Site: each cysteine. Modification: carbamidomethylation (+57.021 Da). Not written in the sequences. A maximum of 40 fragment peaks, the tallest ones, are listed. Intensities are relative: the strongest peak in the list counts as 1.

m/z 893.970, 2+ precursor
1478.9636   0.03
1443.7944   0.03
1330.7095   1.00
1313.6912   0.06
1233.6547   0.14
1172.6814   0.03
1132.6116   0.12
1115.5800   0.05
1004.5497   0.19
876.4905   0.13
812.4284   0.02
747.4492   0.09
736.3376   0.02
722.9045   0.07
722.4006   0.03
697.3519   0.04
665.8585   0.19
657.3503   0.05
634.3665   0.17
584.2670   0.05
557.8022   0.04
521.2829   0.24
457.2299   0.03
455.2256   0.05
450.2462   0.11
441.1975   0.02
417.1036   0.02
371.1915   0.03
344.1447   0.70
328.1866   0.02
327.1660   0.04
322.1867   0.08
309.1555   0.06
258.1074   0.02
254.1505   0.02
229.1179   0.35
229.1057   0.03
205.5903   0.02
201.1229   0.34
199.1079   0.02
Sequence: DLDLPTQQELLAQFR, probability 0.99
Mods: none; Molecular formula: C79H127N21O26; Calculated monoisotopic mass: 1785.9261 Da; Share of listed intensity explained: 93%; Bonds covered: 12 of 14; Protein: GB1/RHD3-type G domain-containing protein (SEY1, G0RYQ1); Protein positions: 308-322; Taxon: Chaetomium thermophilum; Neutral mass: 1785.925 Da
Ions assigned:
- 199.1079: PT internal
- 201.1229: a2
- 229.1179: b2
- 258.1074: QE internal
- 309.1555: PTQ-H2O internal
- 322.1867: y2
- 327.1660: PTQ internal
- 344.1447: b3
- 371.1915: QEL internal
- 450.2462: y3
- 455.2256: PTQQ internal
- 457.2299: b4
- 521.2829: y4
- 557.8022: y9-H2O²⁺
- 584.2670: PTQQE internal
- 634.3665: y5
- 657.3503: y11-NH3²⁺
- 665.8585: y11²⁺
- 697.3519: PTQQEL internal
- 722.4006: y12²⁺
- 747.4492: y6
- 876.4905: y7
- 1004.5497: y8
- 1115.5800: y9-NH3
- 1132.6116: y9
- 1233.6547: y10
- 1313.6912: y11-NH3
- 1330.7095: y11
- 1443.7944: y12

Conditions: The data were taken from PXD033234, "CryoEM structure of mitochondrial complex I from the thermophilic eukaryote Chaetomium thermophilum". Sample from Thermochaetoides thermophila. Experimental condition: material: purified mitochondrial complex I. Enzyme used for proteolysis: trypsin. MS/MS on Orbitrap Fusion Lumos, fragmentation by HCD.